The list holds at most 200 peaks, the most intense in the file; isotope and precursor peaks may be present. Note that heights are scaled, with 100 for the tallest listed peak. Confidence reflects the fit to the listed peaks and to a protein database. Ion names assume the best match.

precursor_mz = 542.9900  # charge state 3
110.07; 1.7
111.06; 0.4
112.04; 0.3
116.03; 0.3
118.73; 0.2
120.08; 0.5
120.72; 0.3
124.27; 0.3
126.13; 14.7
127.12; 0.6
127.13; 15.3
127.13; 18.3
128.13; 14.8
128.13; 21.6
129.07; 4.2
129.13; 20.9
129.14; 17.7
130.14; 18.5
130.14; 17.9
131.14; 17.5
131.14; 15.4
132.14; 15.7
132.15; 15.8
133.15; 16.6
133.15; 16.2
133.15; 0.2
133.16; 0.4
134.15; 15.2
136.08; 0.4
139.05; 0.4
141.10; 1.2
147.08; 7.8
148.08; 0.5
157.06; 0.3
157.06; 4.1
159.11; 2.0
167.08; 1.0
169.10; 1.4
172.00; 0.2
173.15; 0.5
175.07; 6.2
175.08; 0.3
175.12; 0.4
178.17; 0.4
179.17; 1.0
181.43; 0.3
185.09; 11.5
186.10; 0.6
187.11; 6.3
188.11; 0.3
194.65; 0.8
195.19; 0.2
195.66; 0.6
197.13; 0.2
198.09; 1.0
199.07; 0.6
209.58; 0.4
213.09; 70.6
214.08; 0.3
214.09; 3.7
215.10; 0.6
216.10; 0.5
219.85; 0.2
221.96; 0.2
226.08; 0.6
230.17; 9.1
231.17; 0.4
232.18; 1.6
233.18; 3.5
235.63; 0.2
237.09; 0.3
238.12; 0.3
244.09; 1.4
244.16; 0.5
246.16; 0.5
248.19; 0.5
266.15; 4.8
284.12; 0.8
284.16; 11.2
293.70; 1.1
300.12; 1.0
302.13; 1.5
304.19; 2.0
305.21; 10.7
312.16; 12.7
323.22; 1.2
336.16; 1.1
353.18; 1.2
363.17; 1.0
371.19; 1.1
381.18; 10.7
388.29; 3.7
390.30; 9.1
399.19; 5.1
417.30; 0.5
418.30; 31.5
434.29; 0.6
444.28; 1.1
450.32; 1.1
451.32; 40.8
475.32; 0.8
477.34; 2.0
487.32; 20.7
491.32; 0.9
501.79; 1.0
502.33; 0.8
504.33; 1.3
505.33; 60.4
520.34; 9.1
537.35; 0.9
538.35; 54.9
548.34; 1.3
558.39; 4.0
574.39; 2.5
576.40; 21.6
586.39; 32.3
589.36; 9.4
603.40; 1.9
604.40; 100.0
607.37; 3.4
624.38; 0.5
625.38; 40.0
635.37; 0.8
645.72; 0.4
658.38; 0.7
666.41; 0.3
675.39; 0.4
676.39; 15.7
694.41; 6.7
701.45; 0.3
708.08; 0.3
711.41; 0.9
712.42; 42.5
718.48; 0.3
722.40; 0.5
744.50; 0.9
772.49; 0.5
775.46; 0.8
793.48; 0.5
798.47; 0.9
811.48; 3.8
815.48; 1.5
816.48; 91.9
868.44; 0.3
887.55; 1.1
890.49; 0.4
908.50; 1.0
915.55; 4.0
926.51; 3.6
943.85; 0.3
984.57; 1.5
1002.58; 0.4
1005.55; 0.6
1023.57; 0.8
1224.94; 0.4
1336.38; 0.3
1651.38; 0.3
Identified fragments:
  126.13 tag reporter
  127.12 tag reporter
  127.13 tag reporter
  127.13 tag reporter
  128.13 tag reporter
  128.13 tag reporter
  129.13 tag reporter
  129.14 tag reporter
  130.14 tag reporter
  130.14 tag reporter
  131.14 tag reporter
  131.14 tag reporter
  132.14 tag reporter
  132.15 tag reporter
  133.15 tag reporter
  133.15 tag reporter
  133.15 tag reporter
  133.16 tag reporter
  134.15 tag reporter
  147.08 int(SS-CO)
  148.08 int(SS-CO)+i
  157.06 int(SS-H2O)
  159.11 int(SV-CO)
  169.10 int(SV-H2O)
  175.07 int(SS)
  185.09 int(PD-CO)
  186.10 int(PD-CO)+i
  187.11 int(SV)
  188.11 int(SV)+i
  197.13 int(VP)
  213.09 int(PD)
  214.09 int(PD)+i
  215.10 int(DV)
  266.15 int(SVP-H2O)
  284.12 int(DVS-H2O)
  284.16 int(SVP)
  302.13 int(DVS)
  304.19 y(3)-H2O(2+)
  305.21 cleaved tag
  312.16 int(VPD)
  390.30 a(1)
  399.19 int(SVPD)
  418.30 b(1)
  434.29 y(1)-NH3
  451.32 y(1)
  477.34 a(2)
  487.32 b(2)-H2O
  505.33 b(2)
  520.34 y(2)-H2O
  538.35 y(2)
  576.40 a(3)
  586.39 b(3)-H2O
  604.40 b(3)
  607.37 y(3)-H2O
  625.38 y(3)
  694.41 y(4)-H2O
  701.45 b(4)
  712.42 y(4)
  793.48 y(5)-H2O
  798.47 b(5)-H2O
  811.48 y(5)
  816.48 b(5)
  887.55 a(6)
  908.50 y(6)-H2O
  915.55 b(6)
  926.51 y(6)
  984.57 b(7)-H2O
  1002.58 b(7)
  1005.55 y(7)-H2O
  1023.57 y(7)
Top candidate: [TMTpro]-ISVPDVSSSK[TMTpro]
Estimated confidence: 99%
Mods: a TMTpro tag on the N-terminus and a TMTpro tag on K10 | Bond coverage: 9 of 9 | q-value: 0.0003 | From protein: Titin (TTN, A0A9F5I8Y1) | Organism: Python bivittatus | Order not shown by the fragments: none

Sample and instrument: Species: Python bivittatus. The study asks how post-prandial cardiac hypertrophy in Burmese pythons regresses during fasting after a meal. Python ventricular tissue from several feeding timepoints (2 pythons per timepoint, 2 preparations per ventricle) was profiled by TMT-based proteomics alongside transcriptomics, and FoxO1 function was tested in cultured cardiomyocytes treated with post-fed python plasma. Sample conditions: material: heart ventricle tissue; mixed: pooled feeding timepoints (TMT multiplex). Enzyme: trypsin. Instrument = Q Exactive HF-X. Multiply charged fragments may be listed at their singly charged m/z, since the data were charge-deconvoluted.